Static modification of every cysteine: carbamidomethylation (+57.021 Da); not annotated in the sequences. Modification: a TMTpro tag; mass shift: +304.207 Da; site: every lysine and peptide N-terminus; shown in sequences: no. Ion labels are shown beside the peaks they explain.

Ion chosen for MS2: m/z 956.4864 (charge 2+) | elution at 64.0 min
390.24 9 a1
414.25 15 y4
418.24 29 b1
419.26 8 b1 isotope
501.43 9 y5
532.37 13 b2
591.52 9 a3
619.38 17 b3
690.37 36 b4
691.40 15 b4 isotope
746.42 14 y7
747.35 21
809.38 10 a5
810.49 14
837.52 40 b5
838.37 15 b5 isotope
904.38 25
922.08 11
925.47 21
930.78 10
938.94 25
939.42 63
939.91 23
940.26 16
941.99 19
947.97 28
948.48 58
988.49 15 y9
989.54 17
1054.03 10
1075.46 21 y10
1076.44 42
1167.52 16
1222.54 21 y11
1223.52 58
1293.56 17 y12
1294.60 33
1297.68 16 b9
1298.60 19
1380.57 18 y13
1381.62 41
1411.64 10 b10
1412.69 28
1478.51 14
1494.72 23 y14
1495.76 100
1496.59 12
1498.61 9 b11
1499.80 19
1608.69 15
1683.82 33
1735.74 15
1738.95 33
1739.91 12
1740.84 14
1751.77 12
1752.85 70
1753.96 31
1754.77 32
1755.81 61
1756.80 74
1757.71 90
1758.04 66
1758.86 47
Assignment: LNSAFSNQMNSPAAR (99%)
Modified residues: only the fixed ones
Molecular formula: C74[13C]7H131N23[15N]2O26S
Calculated monoisotopic mass: 1910.9593 Da
Explained intensity: 22%
Cleavages seen: 10 of 14
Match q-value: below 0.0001
Taxon: Streptomyces formicae
Order not shown by the fragments: N7-Q8, P12-R15

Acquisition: Material from Streptomyces formicae was analysed. Recorded for this sample: material: whole-cell biomass; medium: SFM agar; time: 5 days growth. Digestion of the proteins employed trypsin. Data were collected with CID fragmentation on Orbitrap Eclipse. Fragments were measured at unit resolution, so match them within 0.5 m/z.